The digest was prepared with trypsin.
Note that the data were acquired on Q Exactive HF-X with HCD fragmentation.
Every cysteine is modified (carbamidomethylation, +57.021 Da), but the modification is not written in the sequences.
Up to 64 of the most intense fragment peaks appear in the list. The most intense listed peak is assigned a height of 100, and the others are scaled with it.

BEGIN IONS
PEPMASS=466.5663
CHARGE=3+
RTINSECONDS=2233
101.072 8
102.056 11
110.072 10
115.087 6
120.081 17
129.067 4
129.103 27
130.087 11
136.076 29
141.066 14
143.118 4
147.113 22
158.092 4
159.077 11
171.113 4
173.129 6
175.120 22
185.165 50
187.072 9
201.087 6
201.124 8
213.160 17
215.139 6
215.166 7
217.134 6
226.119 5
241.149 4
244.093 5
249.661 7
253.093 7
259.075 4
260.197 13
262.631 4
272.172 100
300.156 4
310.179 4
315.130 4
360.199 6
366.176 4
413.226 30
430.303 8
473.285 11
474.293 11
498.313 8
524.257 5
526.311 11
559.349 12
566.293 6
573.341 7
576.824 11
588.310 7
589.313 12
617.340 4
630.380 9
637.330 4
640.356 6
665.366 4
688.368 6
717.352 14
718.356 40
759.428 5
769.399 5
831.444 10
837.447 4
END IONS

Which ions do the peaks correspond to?
175.120 -> y1 | 272.172 -> y2 | 524.257 -> y4 | 262.631 -> y4^2+ | 837.447 -> y7 | 187.072 -> b2 | 315.130 -> b3 | 158.092 -> y1-NH3 | 159.077 -> a2 | 366.176 -> IHD internal | 101.072 -> Q immonium | 110.072 -> H immonium

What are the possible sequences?
  ADQM(+15.99)VSIIHDPR - 99%
Probable second peptide in the scan: ARANINEAEAVIK (3+), giving 147.113 -> y1 | 260.197 -> y2 | 413.226 -> b4 | 430.303 -> y4 | 526.311 -> b5 | 630.380 -> y6 | 640.356 -> b6 | 759.428 -> y7 | 769.399 -> b7